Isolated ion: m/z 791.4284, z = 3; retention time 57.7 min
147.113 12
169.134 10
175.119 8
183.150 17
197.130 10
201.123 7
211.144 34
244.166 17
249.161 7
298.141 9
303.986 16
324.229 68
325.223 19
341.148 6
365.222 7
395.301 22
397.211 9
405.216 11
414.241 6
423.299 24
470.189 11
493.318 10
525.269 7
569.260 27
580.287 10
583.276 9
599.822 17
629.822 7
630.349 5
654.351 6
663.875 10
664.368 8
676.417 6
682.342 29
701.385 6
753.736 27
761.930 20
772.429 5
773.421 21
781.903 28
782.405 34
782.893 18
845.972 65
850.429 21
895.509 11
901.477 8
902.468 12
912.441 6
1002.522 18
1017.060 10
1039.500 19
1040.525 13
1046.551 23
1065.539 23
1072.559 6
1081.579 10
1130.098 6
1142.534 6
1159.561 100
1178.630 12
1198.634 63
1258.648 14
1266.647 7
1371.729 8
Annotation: 147.113 = y1 | 244.166 = y2 | 630.349 = y6 | 701.385 = y7 | 772.429 = y8 | 901.477 = y9 | 1002.522 = y10 | 1198.634 = y12 | 599.822 = y12^2 | 663.875 = y13^2 | 761.930 = y15^2 | 845.972 = y17^2 | 895.509 = y18^2 | 1017.060 = y20^2 | 1081.579 = y21^2 | 1130.098 = y22^2 | 753.736 = y22^3 | 211.144 = b2 | 583.276 = b5 | 682.342 = b6 | 850.429 = b8 | 1046.551 = b10 | 1072.559 = y21-18^2 | 183.150 = a2 | 654.351 = a6 | 325.223 = internal-PVK | 341.148 = internal-PEN | 365.222 = internal-VPAP | 397.211 = internal-EVPA | 470.189 = internal-PENE | 493.318 = internal-PAPVK | 569.260 = internal-PENEV
Plausible peptides:
#1 IPENEVPAPVKPVTEAASTPTPK: 99%
Monoisotopic mass: 2371.2635 Da
Precursor error: -0.1 ppm
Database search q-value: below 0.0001
Species: Bos taurus
Stretches of unproven order: N4-E5, P7-A8, P9-V10, P12-V13, S18-T21

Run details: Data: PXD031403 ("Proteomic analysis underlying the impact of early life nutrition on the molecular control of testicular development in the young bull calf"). Sampled organism(s): Bos taurus. Conditions of this sample: material: testes parenchyma. Peptides were generated by digestion with trypsin. Spectra were acquired by HCD fragmentation; the instrument was Q Exactive.